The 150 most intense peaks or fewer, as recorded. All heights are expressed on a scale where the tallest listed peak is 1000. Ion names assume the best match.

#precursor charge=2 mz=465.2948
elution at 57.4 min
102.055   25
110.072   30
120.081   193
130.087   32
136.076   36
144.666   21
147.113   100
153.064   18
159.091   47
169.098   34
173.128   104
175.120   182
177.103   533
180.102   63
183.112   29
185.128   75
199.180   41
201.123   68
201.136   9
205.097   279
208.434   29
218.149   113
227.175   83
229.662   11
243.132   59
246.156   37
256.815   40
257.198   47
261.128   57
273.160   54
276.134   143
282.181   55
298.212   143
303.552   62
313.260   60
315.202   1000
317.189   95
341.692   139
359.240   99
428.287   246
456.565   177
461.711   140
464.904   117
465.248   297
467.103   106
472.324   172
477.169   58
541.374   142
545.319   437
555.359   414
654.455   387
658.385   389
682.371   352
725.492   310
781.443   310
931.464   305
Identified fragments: y1 (147.113), y2 (218.149), y3 (315.202), y4 (428.287), y5 (541.374), y6 (654.455), y7 (725.492), b2 (205.097), b3 (276.134), y1-NH3 (130.087), y2-NH3 (201.123), a2 (177.103), internal PA (169.098), internal AL (185.128), internal LL-CO (199.180), internal LL (227.175), internal LPA (282.181), internal ALL (298.212), immonium F (120.081)
Top candidate: GFALLLPAK, probability 0.99
Modifications: none
Formula: C46H76N10O10
Theoretical neutral mass: 928.5746 Da
Precursor error: +0.5 ppm
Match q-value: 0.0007
Observed mass: 928.575 Da
Cleavage: one end was not made by the enzyme

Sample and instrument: The biological material was derived from Chlamydomonas reinhardtii. Protein digestion was performed with trypsin. Spectra were acquired on Q Exactive HF.